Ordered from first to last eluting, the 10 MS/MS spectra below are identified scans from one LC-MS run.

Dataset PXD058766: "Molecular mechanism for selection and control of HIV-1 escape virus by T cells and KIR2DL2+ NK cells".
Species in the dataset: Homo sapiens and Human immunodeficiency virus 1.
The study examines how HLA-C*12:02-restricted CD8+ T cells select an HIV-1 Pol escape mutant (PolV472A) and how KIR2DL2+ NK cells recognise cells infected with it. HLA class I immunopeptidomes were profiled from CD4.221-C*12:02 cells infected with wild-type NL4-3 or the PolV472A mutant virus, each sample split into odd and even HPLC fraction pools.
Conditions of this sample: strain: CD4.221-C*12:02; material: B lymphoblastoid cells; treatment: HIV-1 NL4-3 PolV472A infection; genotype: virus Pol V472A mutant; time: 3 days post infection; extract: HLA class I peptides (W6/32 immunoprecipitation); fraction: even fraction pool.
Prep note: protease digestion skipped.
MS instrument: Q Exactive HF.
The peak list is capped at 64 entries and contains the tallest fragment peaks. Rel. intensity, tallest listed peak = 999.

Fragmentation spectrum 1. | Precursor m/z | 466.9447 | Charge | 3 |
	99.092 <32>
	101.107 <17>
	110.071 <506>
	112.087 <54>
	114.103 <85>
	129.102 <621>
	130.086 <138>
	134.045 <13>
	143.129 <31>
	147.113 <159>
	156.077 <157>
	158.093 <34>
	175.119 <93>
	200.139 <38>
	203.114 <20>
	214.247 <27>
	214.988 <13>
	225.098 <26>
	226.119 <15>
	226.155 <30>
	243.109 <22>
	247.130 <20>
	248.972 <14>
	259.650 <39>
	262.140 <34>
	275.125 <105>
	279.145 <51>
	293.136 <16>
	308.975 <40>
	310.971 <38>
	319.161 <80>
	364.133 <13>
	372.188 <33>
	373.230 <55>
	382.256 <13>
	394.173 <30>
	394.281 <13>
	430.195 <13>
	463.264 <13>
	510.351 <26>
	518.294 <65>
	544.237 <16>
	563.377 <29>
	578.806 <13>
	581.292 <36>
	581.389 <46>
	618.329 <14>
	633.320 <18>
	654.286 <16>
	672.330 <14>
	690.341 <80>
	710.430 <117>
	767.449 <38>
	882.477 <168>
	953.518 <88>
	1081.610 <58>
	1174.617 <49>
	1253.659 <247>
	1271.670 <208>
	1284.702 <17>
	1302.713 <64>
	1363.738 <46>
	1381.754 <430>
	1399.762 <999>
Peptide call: PKRKAKGDAKGDK - 90%
Modified residues: none
Theoretical neutral mass: 1397.8103 Da
Backbone bonds with an ion: 10 of 12
Peak annotations: 101.107: K immonium, 112.087: R-17 immonium, 129.102: y1-18, 130.086: y1-17, 147.113: y1, 226.155: b2, 259.650: y5^2+, 262.140: y2, 319.161: y3, 382.256: b3, 510.351: b4, 518.294: y5, 563.377: b5-18, 581.389: b5, 633.320: y6, 672.330: y7-18, 690.341: y7

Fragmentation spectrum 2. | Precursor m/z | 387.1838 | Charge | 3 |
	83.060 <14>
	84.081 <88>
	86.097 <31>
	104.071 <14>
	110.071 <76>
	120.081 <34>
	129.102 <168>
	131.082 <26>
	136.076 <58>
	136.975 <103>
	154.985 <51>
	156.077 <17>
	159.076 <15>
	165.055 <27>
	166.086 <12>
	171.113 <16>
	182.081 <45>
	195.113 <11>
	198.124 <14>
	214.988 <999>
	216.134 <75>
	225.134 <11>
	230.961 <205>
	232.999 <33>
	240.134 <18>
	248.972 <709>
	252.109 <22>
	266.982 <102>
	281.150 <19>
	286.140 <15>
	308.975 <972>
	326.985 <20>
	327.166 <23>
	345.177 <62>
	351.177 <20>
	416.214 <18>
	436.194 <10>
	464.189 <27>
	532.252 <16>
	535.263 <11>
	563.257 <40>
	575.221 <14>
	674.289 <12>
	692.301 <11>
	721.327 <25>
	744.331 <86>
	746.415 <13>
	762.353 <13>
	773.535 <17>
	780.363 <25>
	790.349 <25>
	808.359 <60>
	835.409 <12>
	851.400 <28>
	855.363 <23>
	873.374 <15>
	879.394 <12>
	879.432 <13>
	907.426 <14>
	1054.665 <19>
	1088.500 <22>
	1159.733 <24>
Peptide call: ASKEPDNHVY - 90%
Modified residues: none
Theoretical neutral mass: 1158.5306 Da
Backbone bonds with an ion: 7 of 9
Peak annotations: 84.081: K-17 immonium, 110.071: H immonium, 131.082: a2, 136.076: Y immonium, 159.076: b2, 182.081: y1, 281.150: y2, 416.214: b4, 532.252: y4, 744.331: y6, 851.400: a8, 855.363: y7-18, 873.374: y7, 879.394: b8, 1088.500: y9

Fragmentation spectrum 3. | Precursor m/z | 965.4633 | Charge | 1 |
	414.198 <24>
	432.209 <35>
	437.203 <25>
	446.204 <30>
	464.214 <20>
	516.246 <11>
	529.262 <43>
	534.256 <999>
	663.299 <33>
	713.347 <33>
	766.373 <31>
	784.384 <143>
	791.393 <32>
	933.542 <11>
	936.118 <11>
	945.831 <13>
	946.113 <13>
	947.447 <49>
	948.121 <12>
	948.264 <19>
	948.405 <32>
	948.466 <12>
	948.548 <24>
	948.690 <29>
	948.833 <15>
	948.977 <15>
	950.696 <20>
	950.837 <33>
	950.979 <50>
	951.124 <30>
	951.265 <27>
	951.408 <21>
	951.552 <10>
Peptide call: SSKEPPSAY - 90%
Modified residues: none
Theoretical neutral mass: 964.4502 Da
Backbone bonds with an ion: 6 of 8
Peak annotations: 414.198: b4-18, 432.209: b4, 437.203: y4, 516.246: y5-18, 529.262: b5, 534.256: y5, 663.299: y6, 713.347: b7, 766.373: b8-18, 784.384: b8, 791.393: y7, 947.447: parent-18

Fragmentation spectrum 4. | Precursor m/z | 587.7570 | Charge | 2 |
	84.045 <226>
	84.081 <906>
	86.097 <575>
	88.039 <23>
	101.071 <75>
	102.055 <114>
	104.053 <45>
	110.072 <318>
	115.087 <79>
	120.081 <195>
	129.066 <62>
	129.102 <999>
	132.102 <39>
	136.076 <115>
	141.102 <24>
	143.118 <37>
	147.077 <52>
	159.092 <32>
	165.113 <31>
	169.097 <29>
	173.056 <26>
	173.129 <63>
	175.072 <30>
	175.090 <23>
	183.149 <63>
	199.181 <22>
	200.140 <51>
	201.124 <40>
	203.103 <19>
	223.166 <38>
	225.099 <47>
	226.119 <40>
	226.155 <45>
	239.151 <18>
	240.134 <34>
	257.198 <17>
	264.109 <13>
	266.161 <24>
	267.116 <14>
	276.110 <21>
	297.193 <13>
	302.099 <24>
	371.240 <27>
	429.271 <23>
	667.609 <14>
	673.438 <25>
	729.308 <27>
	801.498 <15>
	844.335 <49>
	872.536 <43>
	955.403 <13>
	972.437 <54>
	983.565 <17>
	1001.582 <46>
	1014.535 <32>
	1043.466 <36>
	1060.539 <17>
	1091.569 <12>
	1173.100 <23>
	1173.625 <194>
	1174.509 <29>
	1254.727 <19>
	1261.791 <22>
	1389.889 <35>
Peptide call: MAKDYMERM - 90%
Modified residues: none
Theoretical neutral mass: 1173.4981 Da
Backbone bonds with an ion: 4 of 8
Peak annotations: 84.045: E-18 immonium, 84.081: K-17 immonium, 88.039: D immonium, 102.055: E immonium, 104.053: M immonium, 136.076: Y immonium, 175.090: a2, 729.308: y5, 844.335: y6, 955.403: y7-17, 972.437: y7, 1043.466: y8, 1174.509: parent

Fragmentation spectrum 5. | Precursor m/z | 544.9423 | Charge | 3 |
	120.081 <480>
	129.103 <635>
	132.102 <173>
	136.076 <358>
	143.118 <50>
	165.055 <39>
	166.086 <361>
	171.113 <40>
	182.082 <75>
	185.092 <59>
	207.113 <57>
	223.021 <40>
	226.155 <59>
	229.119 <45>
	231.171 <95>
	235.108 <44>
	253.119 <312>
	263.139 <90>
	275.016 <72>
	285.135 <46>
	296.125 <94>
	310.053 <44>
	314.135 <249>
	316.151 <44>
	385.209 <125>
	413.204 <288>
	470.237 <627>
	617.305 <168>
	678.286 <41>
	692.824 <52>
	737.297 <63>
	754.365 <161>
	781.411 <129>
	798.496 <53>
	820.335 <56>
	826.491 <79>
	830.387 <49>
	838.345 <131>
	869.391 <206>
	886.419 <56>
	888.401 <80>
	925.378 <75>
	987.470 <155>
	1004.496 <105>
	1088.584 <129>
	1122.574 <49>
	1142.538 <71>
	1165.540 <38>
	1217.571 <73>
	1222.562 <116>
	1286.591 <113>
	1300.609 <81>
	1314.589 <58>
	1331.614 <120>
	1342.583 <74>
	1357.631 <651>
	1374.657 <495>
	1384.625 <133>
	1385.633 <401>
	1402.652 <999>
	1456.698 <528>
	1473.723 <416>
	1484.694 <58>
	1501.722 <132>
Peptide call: RTPDFHDKYGNAVL - 99%
Modified residues: none
Theoretical neutral mass: 1631.8056 Da
Backbone bonds with an ion: 8 of 13
Peak annotations: 120.081: F immonium, 132.102: y1, 136.076: Y immonium, 143.118: int. AV-28, 171.113: int. AV, 231.171: y2, 285.135: int. FH, 296.125: int. TPD-18, 314.135: int. TPD, 470.237: b4, 617.305: b5, 692.824: b12-18^2+, 754.365: b6, 869.391: b7, 1142.538: b9-18, 1217.571: b10, 1314.589: b11-17, 1331.614: b11, 1374.657: a12, 1385.633: b12-17, 1402.652: b12, 1473.723: a13, 1484.694: b13-17, 1501.722: b13

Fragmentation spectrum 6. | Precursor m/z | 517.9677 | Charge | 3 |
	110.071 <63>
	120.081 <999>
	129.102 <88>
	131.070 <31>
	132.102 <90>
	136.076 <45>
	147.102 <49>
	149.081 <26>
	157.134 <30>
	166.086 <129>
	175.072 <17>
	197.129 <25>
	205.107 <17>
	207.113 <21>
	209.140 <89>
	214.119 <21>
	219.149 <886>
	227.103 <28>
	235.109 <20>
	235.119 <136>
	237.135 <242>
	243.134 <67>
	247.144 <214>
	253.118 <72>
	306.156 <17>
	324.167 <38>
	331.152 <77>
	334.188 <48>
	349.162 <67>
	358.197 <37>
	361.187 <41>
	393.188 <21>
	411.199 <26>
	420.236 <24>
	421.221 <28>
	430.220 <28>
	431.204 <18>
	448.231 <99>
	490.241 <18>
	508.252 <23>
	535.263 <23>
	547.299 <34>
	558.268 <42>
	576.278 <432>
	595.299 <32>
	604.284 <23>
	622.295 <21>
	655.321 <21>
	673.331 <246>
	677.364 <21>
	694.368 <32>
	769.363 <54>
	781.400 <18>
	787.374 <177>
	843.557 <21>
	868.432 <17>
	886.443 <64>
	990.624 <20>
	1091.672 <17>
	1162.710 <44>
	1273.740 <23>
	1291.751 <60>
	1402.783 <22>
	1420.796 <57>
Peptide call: KRFIGKIFTAEEL - 99%
Modified residues: none
Theoretical neutral mass: 1550.8821 Da
Backbone bonds with an ion: 6 of 12
Peak annotations: 120.081: F immonium, 132.102: y1, 243.134: y2-18, 843.557: b7, 990.624: b8, 1091.672: b9, 1162.710: b10, 1273.740: b11-18, 1291.751: b11, 1402.783: b12-18, 1420.796: b12
Likely also present: FVNPHVSSF, charge 2, m/z 517.26; its peaks: 166.086: y1, 247.144: b2, 253.118: y2, 361.187: b3, 576.278: y5, 595.299: b5, 673.331: y6, 694.368: b6, 781.400: b7, 787.374: y7, 868.432: b8, 886.443: y8

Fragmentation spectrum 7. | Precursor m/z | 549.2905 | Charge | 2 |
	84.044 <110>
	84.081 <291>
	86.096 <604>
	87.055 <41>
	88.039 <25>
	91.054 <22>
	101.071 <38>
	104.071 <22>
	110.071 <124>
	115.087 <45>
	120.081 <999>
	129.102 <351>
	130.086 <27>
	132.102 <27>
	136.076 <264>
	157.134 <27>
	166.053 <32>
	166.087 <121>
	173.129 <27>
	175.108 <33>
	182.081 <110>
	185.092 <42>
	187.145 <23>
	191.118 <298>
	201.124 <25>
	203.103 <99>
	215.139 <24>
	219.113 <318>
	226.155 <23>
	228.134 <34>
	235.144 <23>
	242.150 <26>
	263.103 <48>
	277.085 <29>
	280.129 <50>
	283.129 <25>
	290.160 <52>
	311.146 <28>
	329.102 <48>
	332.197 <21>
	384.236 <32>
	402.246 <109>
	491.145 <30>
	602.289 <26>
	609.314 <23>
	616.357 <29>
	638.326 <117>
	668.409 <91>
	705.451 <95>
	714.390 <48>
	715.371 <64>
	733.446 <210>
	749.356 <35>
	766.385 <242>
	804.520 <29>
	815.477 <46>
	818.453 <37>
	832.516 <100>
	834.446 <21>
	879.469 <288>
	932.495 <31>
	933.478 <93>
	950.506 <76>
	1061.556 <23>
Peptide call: FAIQRTTNF - 99%
Modified residues: none
Theoretical neutral mass: 1096.5665 Da
Backbone bonds with an ion: 7 of 8
Peak annotations: 84.044: Q-17 immonium, 86.096: L/I immonium, 87.055: N immonium, 101.071: Q immonium, 120.081: F immonium, 166.087: y1, 175.108: int. TT-28, 185.092: int. TT-18, 191.118: a2, 203.103: int. TT, 219.113: b2, 242.150: int. IQ, 263.103: y2-17, 280.129: y2, 332.197: b3, 616.357: b5, 638.326: y5, 749.356: y6-17, 766.385: y6, 818.453: b7, 879.469: y7, 932.495: b8, 933.478: y8-17, 950.506: y8

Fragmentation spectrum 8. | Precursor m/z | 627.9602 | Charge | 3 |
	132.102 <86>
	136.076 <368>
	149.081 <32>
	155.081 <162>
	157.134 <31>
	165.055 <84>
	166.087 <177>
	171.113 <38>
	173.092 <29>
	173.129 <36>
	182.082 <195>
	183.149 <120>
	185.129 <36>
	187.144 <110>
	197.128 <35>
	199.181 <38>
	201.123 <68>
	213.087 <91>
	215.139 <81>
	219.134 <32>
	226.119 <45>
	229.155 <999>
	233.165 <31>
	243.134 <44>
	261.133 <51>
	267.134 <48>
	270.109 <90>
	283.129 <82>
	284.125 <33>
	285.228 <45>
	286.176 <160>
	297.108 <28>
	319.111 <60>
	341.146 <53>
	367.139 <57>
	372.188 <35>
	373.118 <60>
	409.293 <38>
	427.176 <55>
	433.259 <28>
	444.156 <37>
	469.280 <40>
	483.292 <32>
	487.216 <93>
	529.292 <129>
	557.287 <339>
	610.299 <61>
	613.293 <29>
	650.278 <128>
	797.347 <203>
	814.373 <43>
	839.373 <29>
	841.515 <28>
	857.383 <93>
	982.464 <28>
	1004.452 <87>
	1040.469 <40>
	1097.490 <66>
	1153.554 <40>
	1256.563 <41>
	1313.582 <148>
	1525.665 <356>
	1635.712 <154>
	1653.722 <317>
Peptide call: KNEDYFKDLCGPDAGPI - 99%
Modified residues: none
Theoretical neutral mass: 1880.8615 Da
Backbone bonds with an ion: 12 of 16
Peak annotations: 132.102: y1, 136.076: Y immonium, 155.081: int. GP, 213.087: int. PD, 226.119: b2-17, 229.155: y2, 270.109: int. GPD, 284.125: int. PDA, 286.176: y3, 341.146: int. GPDA, 372.188: b3, 373.118: int. CGPD, 487.216: b4, 650.278: b5, 797.347: b6, 1040.469: b8, 1153.554: b9, 1256.563: b10, 1313.582: b11, 1525.665: b13, 1635.712: b15-18, 1653.722: b15

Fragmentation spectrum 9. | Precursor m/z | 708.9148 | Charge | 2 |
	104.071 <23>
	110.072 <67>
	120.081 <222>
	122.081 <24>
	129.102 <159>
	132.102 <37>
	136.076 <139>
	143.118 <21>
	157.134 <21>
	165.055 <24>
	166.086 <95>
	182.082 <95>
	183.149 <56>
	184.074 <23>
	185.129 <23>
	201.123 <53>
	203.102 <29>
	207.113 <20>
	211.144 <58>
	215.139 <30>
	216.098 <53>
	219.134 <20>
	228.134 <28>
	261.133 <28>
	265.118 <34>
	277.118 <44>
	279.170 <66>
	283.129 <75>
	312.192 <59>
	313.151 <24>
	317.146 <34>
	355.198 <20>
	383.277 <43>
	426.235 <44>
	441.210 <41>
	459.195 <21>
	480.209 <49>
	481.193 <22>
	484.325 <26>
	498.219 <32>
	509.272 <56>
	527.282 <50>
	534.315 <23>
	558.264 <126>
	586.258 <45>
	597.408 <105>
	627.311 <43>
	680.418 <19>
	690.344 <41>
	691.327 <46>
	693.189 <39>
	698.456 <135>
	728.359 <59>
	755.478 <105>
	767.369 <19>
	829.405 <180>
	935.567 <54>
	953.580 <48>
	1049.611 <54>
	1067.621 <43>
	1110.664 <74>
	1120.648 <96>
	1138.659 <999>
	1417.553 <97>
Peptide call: RIITLTGPTNAIF - 99%
Modified residues: none
Theoretical neutral mass: 1415.8136 Da
Backbone bonds with an ion: 9 of 12
Peak annotations: 120.081: F immonium, 157.134: int. AI-28, 166.086: y1, 185.129: int. AI, 215.139: int. IT, 216.098: int. TN, 279.170: y2, 313.151: int. PTN, 383.277: b3, 484.325: b4, 534.315: b10^2+, 597.408: b5, 698.456: b6, 755.478: b7, 935.567: b9-18, 953.580: b9, 1049.611: b10-18, 1067.621: b10, 1110.664: a11, 1120.648: b11-18, 1138.659: b11

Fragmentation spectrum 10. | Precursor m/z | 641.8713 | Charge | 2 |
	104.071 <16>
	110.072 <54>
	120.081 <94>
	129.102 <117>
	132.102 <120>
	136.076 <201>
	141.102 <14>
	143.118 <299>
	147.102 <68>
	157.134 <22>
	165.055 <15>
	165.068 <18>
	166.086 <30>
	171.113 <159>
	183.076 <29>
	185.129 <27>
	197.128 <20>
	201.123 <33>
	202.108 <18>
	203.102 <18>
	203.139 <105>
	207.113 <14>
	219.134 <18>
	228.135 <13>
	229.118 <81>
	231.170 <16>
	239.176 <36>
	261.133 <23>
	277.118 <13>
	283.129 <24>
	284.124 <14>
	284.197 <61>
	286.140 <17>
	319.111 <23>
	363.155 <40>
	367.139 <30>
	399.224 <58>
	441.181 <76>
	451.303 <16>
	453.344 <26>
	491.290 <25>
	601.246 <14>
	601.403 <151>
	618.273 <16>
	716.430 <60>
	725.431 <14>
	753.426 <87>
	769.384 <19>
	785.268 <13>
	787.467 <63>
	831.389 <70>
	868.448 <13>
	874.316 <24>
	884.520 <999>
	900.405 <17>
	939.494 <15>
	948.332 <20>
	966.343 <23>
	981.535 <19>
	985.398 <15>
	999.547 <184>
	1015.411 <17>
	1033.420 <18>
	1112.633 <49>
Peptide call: GIIDPADTRLVL - 99%
Modified residues: none
Theoretical neutral mass: 1281.7293 Da
Backbone bonds with an ion: 9 of 11
Peak annotations: 132.102: y1, 143.118: a2, 171.113: b2, 201.123: int. ID-28, 229.118: int. ID, 231.170: y2, 284.124: int. DPA, 284.197: b3, 399.224: b4, 601.403: y5, 716.430: y6, 787.467: y7, 884.520: y8, 939.494: b9, 981.535: y9-18, 999.547: y9, 1112.633: y10